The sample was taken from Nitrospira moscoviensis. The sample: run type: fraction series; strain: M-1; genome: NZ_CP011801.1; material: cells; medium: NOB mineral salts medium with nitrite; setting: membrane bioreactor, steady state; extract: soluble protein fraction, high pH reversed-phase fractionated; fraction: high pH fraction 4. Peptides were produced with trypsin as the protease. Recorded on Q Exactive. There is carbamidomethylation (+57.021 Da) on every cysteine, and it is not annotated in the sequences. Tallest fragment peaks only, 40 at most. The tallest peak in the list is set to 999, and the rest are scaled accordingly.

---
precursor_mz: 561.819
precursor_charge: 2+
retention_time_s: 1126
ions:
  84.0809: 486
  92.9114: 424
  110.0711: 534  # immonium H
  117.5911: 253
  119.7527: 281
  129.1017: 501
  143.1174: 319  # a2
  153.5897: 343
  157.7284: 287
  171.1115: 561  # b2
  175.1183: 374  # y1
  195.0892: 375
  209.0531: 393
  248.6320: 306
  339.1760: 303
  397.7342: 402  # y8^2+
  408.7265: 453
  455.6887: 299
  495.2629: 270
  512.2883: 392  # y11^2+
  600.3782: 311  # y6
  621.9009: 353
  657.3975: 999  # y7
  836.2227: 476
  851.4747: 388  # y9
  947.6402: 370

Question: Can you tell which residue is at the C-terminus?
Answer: Arginine [R].

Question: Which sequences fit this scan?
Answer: VATGHGLVGGVR 99%